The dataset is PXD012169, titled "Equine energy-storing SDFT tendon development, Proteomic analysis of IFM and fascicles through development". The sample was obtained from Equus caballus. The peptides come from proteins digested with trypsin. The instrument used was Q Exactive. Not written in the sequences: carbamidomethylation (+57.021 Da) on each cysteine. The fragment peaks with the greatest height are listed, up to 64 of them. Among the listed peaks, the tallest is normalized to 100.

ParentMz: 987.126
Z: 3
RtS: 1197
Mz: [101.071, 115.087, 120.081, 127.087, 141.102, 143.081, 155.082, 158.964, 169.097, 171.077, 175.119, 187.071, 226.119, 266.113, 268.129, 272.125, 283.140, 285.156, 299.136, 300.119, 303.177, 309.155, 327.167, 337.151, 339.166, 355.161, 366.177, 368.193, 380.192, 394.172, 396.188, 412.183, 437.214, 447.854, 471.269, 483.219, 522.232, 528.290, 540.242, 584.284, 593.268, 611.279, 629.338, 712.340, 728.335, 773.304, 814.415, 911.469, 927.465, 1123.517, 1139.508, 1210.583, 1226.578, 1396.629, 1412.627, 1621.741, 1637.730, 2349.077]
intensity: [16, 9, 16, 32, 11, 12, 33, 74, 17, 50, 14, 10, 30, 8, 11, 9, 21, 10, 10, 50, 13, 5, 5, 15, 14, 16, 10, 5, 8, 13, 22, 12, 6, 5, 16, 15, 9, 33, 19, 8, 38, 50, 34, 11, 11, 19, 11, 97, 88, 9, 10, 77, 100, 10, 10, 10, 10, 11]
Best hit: GPP(+15.99)GASGAP(+15.99)GPQGFQGPAGEP(+15.99)GEPGQTGPAGAR
Probability: 25%
Not ruled out: GPP(+15.99)GASGAP(+15.99)GPQGFQGPAGEPGEP(+15.99)GQTGPAGAR (prob. 20%); GPP(+15.99)GASGAPGPQGFQGPAGEP(+15.99)GEP(+15.99)GQTGPAGAR (prob. 20%)
Observed mass: 2958.356 Da
Labelled peaks, assuming the first:
175.119  y(1)
303.177  y(3)
471.269  y(5)
528.290  y(6)
629.338  y(7)
814.415  y(9)
911.469  y(10)
2349.077  y(25)
155.082  b(2)
268.129  b(3)
396.188  b(5)
483.219  b(6)
540.242  b(7)
611.279  b(8)
522.232  b(7)-H2O
593.268  b(8)-H2O
127.087  a(2)
368.193  a(5)
141.102  internal PA-CO
143.081  internal P(+15.99)G-CO
169.097  internal PA
171.077  internal P(+15.99)G
187.071  internal GE
226.119  internal PQ
283.140  internal GPQ
299.136  internal GAP(+15.99)G
300.119  internal GEP(+15.99)
327.167  internal TGPA
339.166  internal PP(+15.99)GA
355.161  internal PAGE
412.183  internal EPGQ
101.071  immonium Q
120.081  immonium F